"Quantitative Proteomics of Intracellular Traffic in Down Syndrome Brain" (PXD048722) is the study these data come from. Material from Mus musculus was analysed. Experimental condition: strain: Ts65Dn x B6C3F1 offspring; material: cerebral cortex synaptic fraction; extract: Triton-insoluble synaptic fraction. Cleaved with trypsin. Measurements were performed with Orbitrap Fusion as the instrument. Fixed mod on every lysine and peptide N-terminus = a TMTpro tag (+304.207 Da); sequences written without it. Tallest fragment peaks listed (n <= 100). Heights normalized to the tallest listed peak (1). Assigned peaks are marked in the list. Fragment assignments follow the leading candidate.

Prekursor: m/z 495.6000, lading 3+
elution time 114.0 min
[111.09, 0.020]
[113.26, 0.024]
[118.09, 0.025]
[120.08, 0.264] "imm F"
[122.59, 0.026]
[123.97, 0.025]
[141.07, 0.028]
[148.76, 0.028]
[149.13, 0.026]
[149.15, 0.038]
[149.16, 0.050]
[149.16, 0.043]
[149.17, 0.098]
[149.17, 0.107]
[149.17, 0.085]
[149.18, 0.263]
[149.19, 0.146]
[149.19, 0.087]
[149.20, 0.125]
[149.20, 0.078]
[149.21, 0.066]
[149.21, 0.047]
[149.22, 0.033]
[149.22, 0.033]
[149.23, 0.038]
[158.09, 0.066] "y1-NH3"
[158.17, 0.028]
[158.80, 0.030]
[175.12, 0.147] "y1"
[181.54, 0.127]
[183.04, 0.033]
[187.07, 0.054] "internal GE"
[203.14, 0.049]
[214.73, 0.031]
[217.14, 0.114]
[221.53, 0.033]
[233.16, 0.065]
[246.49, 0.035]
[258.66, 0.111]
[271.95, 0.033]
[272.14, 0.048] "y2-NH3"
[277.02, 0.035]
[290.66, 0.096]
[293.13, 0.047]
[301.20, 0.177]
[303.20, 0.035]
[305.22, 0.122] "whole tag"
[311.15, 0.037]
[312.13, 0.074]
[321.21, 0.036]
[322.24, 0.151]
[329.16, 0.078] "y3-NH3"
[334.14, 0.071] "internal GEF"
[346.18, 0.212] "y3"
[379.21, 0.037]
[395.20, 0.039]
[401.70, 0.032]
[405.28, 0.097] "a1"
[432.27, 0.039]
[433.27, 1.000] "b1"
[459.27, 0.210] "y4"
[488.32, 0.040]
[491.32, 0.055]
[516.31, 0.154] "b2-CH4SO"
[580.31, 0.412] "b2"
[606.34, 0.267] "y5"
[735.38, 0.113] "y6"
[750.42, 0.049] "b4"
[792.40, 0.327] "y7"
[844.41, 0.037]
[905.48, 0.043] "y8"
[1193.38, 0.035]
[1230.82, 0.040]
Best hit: QM(+15.99)IGEFLGNR
Confidence: 99%
Bonds covered: 8 of 9
Order taken from the database: G8-N9